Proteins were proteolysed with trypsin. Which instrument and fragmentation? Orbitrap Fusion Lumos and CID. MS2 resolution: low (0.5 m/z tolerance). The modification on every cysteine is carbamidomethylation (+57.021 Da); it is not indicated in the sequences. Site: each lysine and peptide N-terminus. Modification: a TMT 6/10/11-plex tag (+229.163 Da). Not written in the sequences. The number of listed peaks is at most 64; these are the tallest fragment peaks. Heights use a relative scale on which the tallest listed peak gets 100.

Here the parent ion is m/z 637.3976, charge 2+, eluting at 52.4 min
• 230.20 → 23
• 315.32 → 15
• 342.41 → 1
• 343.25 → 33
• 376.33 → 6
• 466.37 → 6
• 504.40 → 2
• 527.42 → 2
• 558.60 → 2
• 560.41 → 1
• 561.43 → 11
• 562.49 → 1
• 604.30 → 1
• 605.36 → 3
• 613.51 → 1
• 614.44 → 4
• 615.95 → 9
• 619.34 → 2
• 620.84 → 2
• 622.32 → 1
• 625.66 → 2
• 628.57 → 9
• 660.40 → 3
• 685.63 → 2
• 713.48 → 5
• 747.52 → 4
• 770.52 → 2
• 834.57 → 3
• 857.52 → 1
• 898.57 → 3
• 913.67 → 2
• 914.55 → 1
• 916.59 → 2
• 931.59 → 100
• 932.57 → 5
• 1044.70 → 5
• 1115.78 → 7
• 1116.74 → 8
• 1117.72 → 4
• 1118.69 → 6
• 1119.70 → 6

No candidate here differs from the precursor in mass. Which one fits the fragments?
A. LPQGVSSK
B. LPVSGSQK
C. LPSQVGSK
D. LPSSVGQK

Answer: D

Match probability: 99%
Fragment annotation:
315.32,a1
343.25,b1
376.33,y1
466.37,y7++
504.40,y2
527.42,b3
561.43,y3
562.49,y3 13C
614.44,b4
628.57,prec-H2O++
660.40,y4
713.48,b5
747.52,y5
770.52,b6
834.57,y6
898.57,b7
931.59,y7
932.57,y7 13C